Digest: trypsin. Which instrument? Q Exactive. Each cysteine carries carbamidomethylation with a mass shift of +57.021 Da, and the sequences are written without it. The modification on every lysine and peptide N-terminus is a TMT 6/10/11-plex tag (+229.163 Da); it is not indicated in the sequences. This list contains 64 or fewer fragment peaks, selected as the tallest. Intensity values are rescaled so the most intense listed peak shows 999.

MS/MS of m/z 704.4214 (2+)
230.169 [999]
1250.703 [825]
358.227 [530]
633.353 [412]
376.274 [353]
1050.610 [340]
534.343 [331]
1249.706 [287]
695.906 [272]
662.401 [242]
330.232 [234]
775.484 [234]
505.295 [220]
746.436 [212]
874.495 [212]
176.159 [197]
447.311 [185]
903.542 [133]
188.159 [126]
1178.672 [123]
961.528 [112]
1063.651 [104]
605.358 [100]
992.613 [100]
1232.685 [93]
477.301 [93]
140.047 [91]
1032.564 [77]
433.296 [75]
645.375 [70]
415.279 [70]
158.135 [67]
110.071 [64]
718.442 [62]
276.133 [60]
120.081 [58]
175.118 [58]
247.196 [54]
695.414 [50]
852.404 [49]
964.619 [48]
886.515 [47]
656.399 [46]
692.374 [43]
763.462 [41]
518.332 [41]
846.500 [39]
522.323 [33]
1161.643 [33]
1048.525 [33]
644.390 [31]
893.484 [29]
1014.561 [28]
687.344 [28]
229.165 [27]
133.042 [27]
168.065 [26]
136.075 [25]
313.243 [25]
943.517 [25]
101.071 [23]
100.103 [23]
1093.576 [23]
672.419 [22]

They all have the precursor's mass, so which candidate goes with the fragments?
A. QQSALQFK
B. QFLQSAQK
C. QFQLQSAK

Answer: C
Series b and y, matched ions: 4 for A, 8 for B and 14 for C.

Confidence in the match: secure
Peak identities:
m/z 376.274: y1
m/z 447.311: y2
m/z 534.343: y3
m/z 662.401: y4
m/z 775.484: y5
m/z 903.542: y6
m/z 1050.610: y7
m/z 358.227: b1
m/z 505.295: b2
m/z 633.353: b3
m/z 746.436: b4
m/z 874.495: b5
m/z 961.528: b6
m/z 1032.564: b7
m/z 644.390: y4-H2O
m/z 645.375: y4-NH3
m/z 886.515: y6-NH3
m/z 943.517: b6-H2O
m/z 1014.561: b7-H2O
m/z 330.232: a1
m/z 477.301: a2
m/z 605.358: a3
m/z 718.442: a4
m/z 846.500: a5
m/z 695.414: precursor-H2O^2
m/z 695.906: precursor-NH3^2
m/z 276.133: internal FQ
m/z 101.071: Imm-Q
m/z 120.081: Imm-F
m/z 230.169: tag ion